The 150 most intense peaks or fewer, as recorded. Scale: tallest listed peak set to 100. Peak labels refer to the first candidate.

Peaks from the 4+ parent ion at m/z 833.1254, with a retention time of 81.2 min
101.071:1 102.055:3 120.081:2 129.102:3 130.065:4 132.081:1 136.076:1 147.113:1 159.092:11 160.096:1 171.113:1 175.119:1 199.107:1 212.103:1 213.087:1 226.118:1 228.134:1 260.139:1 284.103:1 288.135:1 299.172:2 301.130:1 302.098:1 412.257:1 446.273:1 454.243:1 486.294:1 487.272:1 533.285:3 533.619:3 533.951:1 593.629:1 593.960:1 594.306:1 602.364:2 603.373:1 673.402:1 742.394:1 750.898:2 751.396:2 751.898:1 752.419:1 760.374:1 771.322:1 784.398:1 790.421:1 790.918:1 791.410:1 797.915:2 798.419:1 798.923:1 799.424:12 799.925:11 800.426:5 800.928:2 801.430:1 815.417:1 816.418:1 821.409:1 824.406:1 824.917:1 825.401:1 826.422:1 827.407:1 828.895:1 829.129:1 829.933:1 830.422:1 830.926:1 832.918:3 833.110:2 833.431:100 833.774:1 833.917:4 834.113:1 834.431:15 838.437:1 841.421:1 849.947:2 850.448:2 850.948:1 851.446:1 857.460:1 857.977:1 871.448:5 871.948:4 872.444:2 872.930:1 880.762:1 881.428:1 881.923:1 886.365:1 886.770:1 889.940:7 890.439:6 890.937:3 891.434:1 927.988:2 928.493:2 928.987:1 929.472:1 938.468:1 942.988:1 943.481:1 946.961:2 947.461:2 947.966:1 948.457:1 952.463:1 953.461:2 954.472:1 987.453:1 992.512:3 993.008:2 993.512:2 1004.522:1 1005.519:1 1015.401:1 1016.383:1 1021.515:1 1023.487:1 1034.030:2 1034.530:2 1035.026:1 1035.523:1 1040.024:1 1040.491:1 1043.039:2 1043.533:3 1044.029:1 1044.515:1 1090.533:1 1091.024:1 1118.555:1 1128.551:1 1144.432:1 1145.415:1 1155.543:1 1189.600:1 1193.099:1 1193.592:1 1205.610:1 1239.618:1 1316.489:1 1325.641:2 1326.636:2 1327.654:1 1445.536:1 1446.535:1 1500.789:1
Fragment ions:
147.113: y1 +K
487.272: y4 +GPW
454.243: y7^2 +EYK
1004.522: y8 +P
1118.555: y9 +N
1189.600: y10 +A
1500.789: y13 +PTI
750.898: y13^2
799.424: y14^2 +P
533.285: y14^3
849.947: y15^2 +T
942.988: y16^2 +W
886.365: b7
1015.401: b8 +E
1316.489: b11 +EDG
1445.536: b12 +E
129.102: y1-H2O
790.421: y14-H2O^2
299.172: internal IAN
302.098: internal EDG
102.055: Imm-E
136.076: Imm-Y
159.092: Imm-W
160.096: Imm-W iso1
533.619: y14^3 iso1
533.951: y14^3 iso2
751.396: y13^2 iso1
751.898: y13^2 iso2
790.918: y14-H2O^2 iso1
799.925: y14^2 iso1
800.426: y14^2 iso2
800.928: y14^2 iso3
850.448: y15^2 iso1
850.948: y15^2 iso2
851.446: y15^2 iso3
1005.519: y8 iso1
1446.535: b12 iso1
Top hit: KPEDWDDEEDGEWTPPTIANPEYKGPWK (prob. 99%)
Modifications: none | Formula: C151H209N35O51 | Calculated monoisotopic mass: 3328.4837 Da | Error: -3.4 ppm | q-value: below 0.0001 | Neutral mass: 3328.472 Da | Residues the ladder does not order: K1-D7, E9-G11, P16-I18, E22-K24, G25-W27

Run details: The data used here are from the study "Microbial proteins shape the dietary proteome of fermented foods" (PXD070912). The sample: material: tempeh; extract: SDS lysate, S-Trap tryptic peptides. Digestion of the proteins employed trypsin. Run on Orbitrap Exploris 480, fragmented with HCD.